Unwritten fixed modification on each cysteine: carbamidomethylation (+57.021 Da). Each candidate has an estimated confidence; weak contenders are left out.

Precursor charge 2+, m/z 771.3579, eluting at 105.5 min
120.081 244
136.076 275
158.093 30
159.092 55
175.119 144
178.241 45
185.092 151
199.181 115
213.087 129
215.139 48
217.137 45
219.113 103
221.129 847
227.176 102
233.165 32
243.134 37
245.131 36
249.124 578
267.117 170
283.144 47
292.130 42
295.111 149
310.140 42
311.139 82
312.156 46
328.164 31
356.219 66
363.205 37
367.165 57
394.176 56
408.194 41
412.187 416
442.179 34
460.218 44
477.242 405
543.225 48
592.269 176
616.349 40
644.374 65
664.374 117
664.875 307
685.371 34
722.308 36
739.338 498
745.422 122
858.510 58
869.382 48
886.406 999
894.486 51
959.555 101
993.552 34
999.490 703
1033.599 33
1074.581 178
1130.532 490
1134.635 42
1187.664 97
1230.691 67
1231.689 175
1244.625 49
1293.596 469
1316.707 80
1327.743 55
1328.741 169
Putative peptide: TFYMLFFDNSTR [almost certain]
Precursor mass error: -0.5 ppm
Explained intensity: 70%
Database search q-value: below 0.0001
Source protein: Ornithine carbamoyltransferase (Moth_1996, Q2RGZ7)
Protein's organism: Moorella thermoacetica
Fragment matches: [(120.081, "imm F"), (136.076, "imm Y"), (158.093, "y1-NH3"), (175.119, "y1"), (217.137, "int. ML-CO"), (221.129, "a2"), (245.131, "int. ML"), (249.124, "b2"), (267.117, "int. YM-CO"), (283.144, "int. FY-CO"), (295.111, "int. YM"), (311.139, "int. FY"), (394.176, "b3-H2O"), (408.194, "int. YML"), (412.187, "b3"), (442.179, "int. FYM"), (460.218, "y4-NH3"), (477.242, "y4"), (543.225, "b4"), (592.269, "y5"), (722.308, "y6-NH3"), (739.338, "y6"), (869.382, "y7-NH3"), (886.406, "y7"), (999.490, "y8"), (1130.532, "y9"), (1293.596, "y10")]
Another precursor seems to contribute: LLEIDTLTGEILGR (2+, m/z 771.94): b2 227.176, b3 356.219, y6 644.374, y7 745.422, y8 858.510, y9 959.555, y10 1074.581, y11 1187.664, y12 1316.707

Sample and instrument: Organism(s): Moorella thermoacetica ATCC 39073. Sample conditions: strain: ATCC 39073. Proteins were subjected to digestion with trypsin. The peptide ions were fragmented by HCD; the mass spectrometer was Orbitrap Fusion Lumos.